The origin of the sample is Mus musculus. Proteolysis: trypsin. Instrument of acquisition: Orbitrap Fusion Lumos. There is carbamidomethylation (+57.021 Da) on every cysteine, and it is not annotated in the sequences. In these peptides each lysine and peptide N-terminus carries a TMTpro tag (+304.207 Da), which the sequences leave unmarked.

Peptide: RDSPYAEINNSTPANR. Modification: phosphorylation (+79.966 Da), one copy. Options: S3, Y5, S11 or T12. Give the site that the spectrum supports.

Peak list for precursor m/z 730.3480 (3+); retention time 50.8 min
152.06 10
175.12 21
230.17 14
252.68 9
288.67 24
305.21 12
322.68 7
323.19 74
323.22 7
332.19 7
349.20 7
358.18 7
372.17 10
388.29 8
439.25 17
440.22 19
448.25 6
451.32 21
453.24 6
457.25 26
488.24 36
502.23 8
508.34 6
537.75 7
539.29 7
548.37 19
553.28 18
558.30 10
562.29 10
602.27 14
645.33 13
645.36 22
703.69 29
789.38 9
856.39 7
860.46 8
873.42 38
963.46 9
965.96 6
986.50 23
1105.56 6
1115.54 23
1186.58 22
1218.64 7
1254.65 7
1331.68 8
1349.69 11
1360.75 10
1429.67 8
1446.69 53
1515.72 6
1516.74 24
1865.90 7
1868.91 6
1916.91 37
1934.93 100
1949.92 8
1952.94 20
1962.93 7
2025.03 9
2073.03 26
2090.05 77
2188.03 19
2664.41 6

The modified site is S3, giving RDS[Phospho]PYAEINNSTPANR. Compatible with b3 2+ at 372.17 and y13 at 1446.69: S3. Not compatible: Y5. Judged by y8 at 873.42, y9 at 986.50 and y13 at 1446.69, the fit is to S3 and not to S11. What is seen for y8 at 873.42, y9 at 986.50 and y13 at 1446.69 fits S3 and does not fit T12.

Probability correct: 99%
Matched peaks:
175.12	y1
288.67	b2 2+
305.21	tag ion
323.19	b3-H3PO4 2+
372.17	b3 2+
440.22	y4-NH3
453.24	b5-H3PO4 2+
457.25	y4
502.23	b5 2+
537.75	b6 2+
553.28	b7-H3PO4 2+
558.30	y5
602.27	b7 2+
645.33	y6
645.36	b3-H3PO4
856.39	y8-NH3
873.42	y8
986.50	y9
1105.56	b7-H3PO4
1115.54	y10
1186.58	y11
1218.64	b8-H3PO4
1429.67	y13-NH3
1446.69	y13
1515.72	y14-H3PO4